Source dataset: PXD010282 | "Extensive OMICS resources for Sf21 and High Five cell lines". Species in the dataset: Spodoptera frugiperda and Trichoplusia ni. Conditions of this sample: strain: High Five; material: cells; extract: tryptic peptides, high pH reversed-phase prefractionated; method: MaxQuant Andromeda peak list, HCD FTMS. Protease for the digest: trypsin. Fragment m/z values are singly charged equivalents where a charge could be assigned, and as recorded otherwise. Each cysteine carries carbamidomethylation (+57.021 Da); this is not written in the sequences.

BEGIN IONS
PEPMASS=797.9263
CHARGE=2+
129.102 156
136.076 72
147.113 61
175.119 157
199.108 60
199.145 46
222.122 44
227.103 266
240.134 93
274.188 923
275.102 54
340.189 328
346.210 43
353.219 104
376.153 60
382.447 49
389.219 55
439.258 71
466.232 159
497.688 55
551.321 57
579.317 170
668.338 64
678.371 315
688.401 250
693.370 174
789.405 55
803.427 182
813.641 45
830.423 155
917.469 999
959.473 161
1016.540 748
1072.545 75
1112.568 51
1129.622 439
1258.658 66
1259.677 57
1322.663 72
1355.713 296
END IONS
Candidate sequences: {"(pyro)-EKPELVNDSVIDVR": "75%", "none of these": "25%"}
Measured neutral mass: 1593.838 Da
Assignments: 175.119 = y1, 274.188 = y2, 389.219 = y3, 688.401 = y6, 803.427 = y7, 917.469 = y8, 1016.540 = y9, 1129.622 = y10, 1258.658 = y11, 1355.713 = y12, 240.134 = b2, 466.232 = b4, 579.317 = b5, 678.371 = b6, 222.122 = b2-18, 551.321 = a5, 789.405 = p-17^2+, 199.108 = internal PE-28, 227.103 = internal PE, 340.189 = internal PEL, 439.258 = internal PELV